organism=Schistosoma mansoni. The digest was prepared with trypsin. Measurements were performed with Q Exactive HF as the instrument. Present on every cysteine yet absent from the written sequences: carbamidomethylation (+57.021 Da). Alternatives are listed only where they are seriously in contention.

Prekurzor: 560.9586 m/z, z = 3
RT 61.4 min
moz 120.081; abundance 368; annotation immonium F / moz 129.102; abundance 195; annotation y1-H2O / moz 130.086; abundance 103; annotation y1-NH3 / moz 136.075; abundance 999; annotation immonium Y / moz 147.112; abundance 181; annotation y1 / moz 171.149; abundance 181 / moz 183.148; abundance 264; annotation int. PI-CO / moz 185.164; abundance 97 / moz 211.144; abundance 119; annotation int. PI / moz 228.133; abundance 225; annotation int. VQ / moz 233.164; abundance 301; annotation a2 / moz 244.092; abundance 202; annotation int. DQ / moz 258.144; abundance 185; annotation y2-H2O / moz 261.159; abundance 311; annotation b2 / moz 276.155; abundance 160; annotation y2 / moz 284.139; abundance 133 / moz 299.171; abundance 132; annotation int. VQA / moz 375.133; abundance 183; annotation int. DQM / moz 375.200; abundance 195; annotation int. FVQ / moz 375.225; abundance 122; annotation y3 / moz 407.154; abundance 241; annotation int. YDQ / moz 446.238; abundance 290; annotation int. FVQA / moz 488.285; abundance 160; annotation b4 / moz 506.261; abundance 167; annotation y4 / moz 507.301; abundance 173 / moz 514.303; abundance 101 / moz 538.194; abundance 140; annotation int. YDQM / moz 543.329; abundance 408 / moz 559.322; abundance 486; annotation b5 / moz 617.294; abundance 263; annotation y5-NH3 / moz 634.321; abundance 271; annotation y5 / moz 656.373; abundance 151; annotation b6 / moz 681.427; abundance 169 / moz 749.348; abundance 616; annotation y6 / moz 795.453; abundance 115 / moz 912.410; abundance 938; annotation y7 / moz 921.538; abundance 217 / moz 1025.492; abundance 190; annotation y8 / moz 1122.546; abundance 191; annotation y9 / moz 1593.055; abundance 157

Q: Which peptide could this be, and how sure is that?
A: {"IFVQAPIYDQMVEK": "99%"}